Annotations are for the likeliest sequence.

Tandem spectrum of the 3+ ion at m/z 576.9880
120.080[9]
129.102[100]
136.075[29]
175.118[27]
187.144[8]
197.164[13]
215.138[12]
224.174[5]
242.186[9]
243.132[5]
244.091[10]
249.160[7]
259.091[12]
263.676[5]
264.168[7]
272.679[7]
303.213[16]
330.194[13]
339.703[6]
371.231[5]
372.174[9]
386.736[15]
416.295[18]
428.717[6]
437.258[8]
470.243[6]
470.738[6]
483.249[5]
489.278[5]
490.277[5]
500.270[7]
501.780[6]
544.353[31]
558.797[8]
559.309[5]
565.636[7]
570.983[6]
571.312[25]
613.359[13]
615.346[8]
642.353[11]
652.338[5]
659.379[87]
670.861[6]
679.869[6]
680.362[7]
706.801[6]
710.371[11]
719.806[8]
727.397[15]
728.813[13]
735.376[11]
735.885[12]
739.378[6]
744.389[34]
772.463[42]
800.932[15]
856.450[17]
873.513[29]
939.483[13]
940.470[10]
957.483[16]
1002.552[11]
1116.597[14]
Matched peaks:
* 175.118 = y1
* 187.144 = internal TI-CO
* 215.138 = internal TI
* 224.174 = b2-H2O
* 242.186 = b2
* 243.132 = internal IE
* 244.091 = internal NE
* 259.091 = internal EE
* 264.168 = y4-NH3^2
* 272.679 = y4^2
* 303.213 = y2
* 330.194 = y5^2
* 371.231 = b3
* 372.174 = internal IEE
* 386.736 = y6^2
* 416.295 = y3
* 428.717 = b7^2
* 437.258 = y7^2
* 470.243 = b8-H2O^2
* 470.738 = b8-NH3^2
* 483.249 = b4-NH3
* 500.270 = b4
* 501.780 = y8^2
* 544.353 = y4
* 558.797 = y9^2
* 570.983 = precursor-H2O^3
* 571.312 = precursor-NH3^3
* 613.359 = b5
* 615.346 = y10^2
* 642.353 = y5-NH3
* 659.379 = y5
* 670.861 = y11-H2O^2
* 679.869 = y11^2
* 710.371 = b6-NH3
* 727.397 = b6
* 735.376 = y12-H2O^2
* 744.389 = y12^2
* 772.463 = y6
* 800.932 = y13^2
* 856.450 = b7
* 873.513 = y7
* 939.483 = b8-H2O
* 940.470 = b8-NH3
* 957.483 = b8
* 1002.552 = y8
* 1116.597 = y9
Top hit: KIEELNETIDQLKR
Posterior probability: 99%
Lower-ranked matches: none
Chemical formula: C74H129N21O26
Bonds covered: 13 of 13
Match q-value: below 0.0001
Protein match: Non-muscle myosin heavy chain II (nmy-2, Q22869)
Position in protein: 1214-1227
Species: Caenorhabditis elegans
Measured neutral mass: 1727.942 Da

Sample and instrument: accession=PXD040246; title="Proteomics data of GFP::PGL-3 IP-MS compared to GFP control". The specimen is from Caenorhabditis elegans. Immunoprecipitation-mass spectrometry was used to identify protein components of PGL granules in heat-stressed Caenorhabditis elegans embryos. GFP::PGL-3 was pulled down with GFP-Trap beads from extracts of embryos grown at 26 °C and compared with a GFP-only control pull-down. Sample conditions: material: embryos; treatment: heat stress (26 °C); extract: GFP-Trap immunoprecipitation. Protease: trypsin. Mass spectrometer: Orbitrap Exploris 480. Fragmentation method: HCD.